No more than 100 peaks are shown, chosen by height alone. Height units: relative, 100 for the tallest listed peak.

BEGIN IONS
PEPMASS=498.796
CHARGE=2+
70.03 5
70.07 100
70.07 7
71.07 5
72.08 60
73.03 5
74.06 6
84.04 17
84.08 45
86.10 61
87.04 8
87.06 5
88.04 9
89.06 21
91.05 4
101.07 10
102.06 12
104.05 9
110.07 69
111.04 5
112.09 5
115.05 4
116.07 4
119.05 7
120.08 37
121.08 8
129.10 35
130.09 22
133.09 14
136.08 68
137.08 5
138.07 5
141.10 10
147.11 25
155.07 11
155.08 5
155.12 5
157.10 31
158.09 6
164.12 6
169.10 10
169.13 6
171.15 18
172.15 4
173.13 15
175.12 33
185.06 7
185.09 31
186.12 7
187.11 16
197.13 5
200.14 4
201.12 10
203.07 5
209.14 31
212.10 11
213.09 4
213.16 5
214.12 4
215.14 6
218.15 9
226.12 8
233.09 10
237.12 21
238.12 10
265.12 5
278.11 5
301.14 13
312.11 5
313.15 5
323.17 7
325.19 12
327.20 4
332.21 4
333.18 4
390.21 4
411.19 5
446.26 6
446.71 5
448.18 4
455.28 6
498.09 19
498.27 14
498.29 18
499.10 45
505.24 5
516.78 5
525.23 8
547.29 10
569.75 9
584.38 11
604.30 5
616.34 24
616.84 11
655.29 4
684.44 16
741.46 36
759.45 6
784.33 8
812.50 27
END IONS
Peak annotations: 147.11 y1 | 218.15 y2 | 812.50 y7 | 455.28 y8²⁺ | 185.09 b2 | 129.10 y1-H2O | 130.09 y1-NH3 | 200.14 y2-H2O | 201.12 y2-NH3 | 157.10 a2 | 70.07 immonium P | 72.08 immonium V | 84.04 immonium E-H2O | 84.08 immonium K-NH3 | 86.10 immonium L/I | 102.06 immonium E | 112.09 immonium R-NH3 | 71.07 immonium P isotope
Interpretation: SPPELRVAK
Posterior probability: 95%
Modified residues: none
Formula: C44H77N13O13
Calculated monoisotopic mass: 995.5764 Da
Matched intensity: 35%
Cleavages seen: 4 of 8
Protein match: NADH-cytochrome b5 reductase 1 (Cyb5r1, Q5EB81)
Location: 169-177
Organism: Rattus norvegicus
Order not fixed by the main ion series: P3-V7

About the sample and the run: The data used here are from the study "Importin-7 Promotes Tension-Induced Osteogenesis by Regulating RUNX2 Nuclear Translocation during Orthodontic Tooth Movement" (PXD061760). This sample is of Rattus norvegicus origin. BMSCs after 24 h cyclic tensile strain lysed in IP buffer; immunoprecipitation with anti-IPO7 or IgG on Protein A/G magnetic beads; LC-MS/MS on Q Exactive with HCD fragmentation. The sample: material: bone marrow mesenchymal stem cells (lysate); pull-down: anti-IPO7 antibody; extract: immunoprecipitate. The digest was prepared with trypsin. Run on Q Exactive. Charge deconvolution was applied to those fragments whose charge was readable.